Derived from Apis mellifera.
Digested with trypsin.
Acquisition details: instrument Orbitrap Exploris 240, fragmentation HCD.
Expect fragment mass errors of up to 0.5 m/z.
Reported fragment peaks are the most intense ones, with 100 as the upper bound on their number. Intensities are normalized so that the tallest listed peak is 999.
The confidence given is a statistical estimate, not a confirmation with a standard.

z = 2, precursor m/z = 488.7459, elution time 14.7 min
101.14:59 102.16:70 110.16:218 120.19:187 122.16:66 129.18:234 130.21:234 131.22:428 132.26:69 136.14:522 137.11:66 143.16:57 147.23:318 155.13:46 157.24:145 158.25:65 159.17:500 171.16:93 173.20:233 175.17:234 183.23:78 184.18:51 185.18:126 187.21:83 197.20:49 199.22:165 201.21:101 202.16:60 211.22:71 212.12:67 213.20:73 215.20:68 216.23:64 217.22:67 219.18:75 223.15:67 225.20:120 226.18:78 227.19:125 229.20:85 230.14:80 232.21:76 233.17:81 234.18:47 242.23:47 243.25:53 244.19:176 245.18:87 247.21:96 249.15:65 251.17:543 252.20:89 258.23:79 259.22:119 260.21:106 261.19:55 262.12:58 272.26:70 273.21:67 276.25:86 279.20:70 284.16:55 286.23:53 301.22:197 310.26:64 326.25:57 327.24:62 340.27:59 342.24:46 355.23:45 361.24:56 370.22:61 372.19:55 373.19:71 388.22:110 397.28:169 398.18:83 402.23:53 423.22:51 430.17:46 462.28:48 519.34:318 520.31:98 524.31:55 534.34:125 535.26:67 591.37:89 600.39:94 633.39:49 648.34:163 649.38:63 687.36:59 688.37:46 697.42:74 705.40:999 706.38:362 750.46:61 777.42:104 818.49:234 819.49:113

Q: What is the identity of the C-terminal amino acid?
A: Arginine (R).

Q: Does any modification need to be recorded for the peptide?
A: Negative.

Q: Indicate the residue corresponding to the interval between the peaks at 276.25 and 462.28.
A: The residue mass of tryptophan (W) is 186.08, which matches the gap of 186.03.

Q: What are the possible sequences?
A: SAIGEGWTR, high, 99%

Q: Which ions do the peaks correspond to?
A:
175.17 → y1 +R
276.25 → y2 +T
462.28 → y3 +W
519.34 → y4 +G
648.34 → y5 +E
705.40 → y6 +G
818.49 → y7 +I
272.26 → b3 +SAI
157.24 → y1-H2O
258.23 → y2-H2O
259.22 → y2-NH3
251.17 → y4-H2O++
687.36 → y6-H2O
131.22 → a2
244.19 → a3
301.22 → a4
520.31 → y4 M+1
649.38 → y5 M+1
706.38 → y6 M+1
819.49 → y7 M+1

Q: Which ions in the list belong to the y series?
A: y1, y2, y3, y4, y5, y6 and y7.

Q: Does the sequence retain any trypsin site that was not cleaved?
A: None present.